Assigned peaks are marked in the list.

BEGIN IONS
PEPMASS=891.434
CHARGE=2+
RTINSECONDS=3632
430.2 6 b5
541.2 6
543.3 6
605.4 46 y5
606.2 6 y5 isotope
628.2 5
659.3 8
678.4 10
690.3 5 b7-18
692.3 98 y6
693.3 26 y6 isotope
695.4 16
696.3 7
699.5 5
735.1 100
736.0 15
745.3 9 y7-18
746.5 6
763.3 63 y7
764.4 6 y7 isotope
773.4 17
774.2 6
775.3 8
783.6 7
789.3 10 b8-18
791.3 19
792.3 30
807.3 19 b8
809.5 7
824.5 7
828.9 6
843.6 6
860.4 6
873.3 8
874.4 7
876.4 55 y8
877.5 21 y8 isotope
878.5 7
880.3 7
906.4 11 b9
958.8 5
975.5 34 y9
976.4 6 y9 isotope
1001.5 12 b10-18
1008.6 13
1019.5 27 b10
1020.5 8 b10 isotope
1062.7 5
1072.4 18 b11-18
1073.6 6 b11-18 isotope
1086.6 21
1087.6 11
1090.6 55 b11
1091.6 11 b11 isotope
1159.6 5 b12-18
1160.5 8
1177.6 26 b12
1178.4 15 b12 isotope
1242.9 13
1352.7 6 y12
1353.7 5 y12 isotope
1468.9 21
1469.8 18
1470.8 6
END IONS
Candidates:
1. GGDLSYDVVIASPDAM[+15.9949]R (90%)
PTMs: oxidation on M16
Calculated mass: 1780.8302 Da
Intensity explained: 58%
Backbone bonds with an ion: 6 of 16
Neutral mass: 1780.853 Da

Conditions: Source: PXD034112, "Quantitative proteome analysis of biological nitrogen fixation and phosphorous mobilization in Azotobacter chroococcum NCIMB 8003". The digest was prepared with trypsin. Fragment spectra were generated by CID and measured on Orbitrap Fusion. Fragment m/z values are accurate only to about 0.5.